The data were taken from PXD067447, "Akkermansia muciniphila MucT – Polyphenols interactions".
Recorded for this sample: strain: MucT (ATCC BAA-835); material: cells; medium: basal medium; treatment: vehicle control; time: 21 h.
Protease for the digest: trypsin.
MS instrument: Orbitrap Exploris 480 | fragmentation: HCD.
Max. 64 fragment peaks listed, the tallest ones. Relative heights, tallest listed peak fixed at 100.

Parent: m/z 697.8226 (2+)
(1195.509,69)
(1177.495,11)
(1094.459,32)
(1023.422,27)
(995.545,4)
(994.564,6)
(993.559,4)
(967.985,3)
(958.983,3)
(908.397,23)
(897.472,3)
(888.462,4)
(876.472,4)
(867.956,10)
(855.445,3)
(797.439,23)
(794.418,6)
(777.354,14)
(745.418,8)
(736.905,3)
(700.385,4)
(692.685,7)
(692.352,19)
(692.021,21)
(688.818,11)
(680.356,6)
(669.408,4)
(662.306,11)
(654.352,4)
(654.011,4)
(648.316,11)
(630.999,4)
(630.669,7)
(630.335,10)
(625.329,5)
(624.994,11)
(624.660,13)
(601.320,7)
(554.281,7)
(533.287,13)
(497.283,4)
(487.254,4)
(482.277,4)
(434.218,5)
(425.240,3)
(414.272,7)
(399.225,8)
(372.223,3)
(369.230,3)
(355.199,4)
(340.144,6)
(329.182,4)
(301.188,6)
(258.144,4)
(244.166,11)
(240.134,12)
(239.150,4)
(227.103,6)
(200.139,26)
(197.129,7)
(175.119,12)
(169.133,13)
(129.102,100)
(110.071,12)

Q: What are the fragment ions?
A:
| m/z | ion |
|---|---|
| 175.119 | y1+ |
| 434.218 | y3+ |
| 533.287 | y4+ |
| 648.316 | y5+ |
| 777.354 | y6+ |
| 908.397 | y7+ |
| 1023.422 | y8+ |
| 1094.459 | y9+ |
| 1195.509 | y10+ |
| 662.306 | y11++ |
| 200.139 | b2+ |
| 301.188 | b3+ |
| 372.223 | b4+ |
| 487.254 | b5+ |
| 1177.495 | y10-H2O+ |
| 355.199 | b4-NH3+ |
| 688.818 | prec-H2O++ |

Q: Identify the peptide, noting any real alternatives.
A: AKTADMEDVMQR (confident, 99%)
Probably co-isolated: EKGGGVKAQQEPVKEPEPVPVVEEPK [z=4] - y2+ 244.166, b2+ 258.144, y5+ 601.320, y6+ 700.385, y7+ 797.439, y9+ 993.559